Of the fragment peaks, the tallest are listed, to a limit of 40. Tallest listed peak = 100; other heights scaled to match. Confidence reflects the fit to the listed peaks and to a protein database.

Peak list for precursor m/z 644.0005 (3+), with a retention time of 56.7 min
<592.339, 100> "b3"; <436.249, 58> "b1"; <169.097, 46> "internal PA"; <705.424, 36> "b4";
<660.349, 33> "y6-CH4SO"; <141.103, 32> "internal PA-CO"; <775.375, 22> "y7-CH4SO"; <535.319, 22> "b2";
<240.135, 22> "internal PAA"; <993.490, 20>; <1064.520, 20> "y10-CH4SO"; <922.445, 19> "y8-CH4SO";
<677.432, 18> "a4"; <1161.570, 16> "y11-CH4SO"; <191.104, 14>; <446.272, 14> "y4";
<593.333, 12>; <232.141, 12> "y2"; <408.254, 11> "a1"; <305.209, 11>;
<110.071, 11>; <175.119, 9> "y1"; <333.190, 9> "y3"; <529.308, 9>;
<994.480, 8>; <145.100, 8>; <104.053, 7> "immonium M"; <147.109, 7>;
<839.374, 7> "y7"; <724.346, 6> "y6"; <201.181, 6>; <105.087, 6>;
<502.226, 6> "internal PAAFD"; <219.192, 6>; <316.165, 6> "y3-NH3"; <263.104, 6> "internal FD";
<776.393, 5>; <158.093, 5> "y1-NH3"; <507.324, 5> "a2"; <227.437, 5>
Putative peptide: (itraq8)-MVGIPAAFDM(ox)MLTGR
Confidence: 0.55
Runners-up: (itraq8)-MVGIPAAFDMM(ox)LTGR, 0.45
Measured neutral mass: 1928.980 Da

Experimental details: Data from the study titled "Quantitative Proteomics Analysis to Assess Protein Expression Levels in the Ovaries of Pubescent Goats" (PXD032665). The sample was sourced from Capra hircus. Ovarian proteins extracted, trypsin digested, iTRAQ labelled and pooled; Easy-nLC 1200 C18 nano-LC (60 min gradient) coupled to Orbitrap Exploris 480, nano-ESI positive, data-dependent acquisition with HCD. Experimental condition: strain: Anhui white goat; material: ovary; itraq mix: prepubertal and pubertal ovaries. Proteins were digested with trypsin.